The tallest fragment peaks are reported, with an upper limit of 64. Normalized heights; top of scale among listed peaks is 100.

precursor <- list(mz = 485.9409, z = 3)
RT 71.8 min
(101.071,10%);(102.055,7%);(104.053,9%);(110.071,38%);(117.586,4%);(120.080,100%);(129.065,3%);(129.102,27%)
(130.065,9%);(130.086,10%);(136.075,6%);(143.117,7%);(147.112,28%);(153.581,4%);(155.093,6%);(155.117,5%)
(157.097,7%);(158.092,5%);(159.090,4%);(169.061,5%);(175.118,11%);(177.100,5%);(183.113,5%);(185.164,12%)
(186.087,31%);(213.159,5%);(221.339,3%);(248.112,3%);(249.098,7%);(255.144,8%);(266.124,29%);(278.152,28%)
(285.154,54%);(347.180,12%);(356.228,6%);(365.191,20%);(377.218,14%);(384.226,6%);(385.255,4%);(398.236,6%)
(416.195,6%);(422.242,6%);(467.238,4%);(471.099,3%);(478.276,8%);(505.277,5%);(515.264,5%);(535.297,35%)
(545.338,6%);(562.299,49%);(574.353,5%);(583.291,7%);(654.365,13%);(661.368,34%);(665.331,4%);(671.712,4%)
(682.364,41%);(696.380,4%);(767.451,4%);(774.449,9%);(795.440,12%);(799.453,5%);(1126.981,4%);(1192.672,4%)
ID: HQVLGFLVGQVMK [0.99]
Modifications: none
Chemical formula: C67H110N18O16S
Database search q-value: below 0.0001
Order not fixed by the main ion series: H1-Q2
Peak assignments: 101.071 [immonium Q] | 104.053 [immonium M] | 110.071 [immonium H] | 120.080 [immonium F] | 129.102 [y1-H2O] | 130.086 [y1-NH3] | 147.112 [y1] | 157.097 [VG internal] | 158.092 [GQ-CO internal] | 185.164 [VL-CO internal] | 186.087 [GQ internal] | 213.159 [VL internal] | 248.112 [b2-H2O] | 249.098 [b2-NH3] | 266.124 [b2] | 278.152 [y2] | 285.154 [VGQ internal] | 347.180 [b3-H2O] | 365.191 [b3] | 377.218 [y3] | 398.236 [QVLG internal] | 416.195 [GQVM internal] | 478.276 [b4] | 505.277 [y4] | 535.297 [b5] | 562.299 [y5] | 654.365 [a6] | 661.368 [y6] | 665.331 [b6-NH3] | 682.364 [b6] | 767.451 [a7] | 774.449 [y7] | 795.440 [b7]

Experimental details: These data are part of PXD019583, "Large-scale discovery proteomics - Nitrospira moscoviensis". The sample derives from Nitrospira moscoviensis. Sample details: run type: fraction series; strain: M-1; genome: NZ_CP011801.1; material: cells; medium: NOB mineral salts medium with nitrite; setting: membrane bioreactor, steady state; extract: soluble protein fraction, high pH reversed-phase fractionated; fraction: high pH fraction 8. Cleaved with trypsin. Instrument: Q Exactive.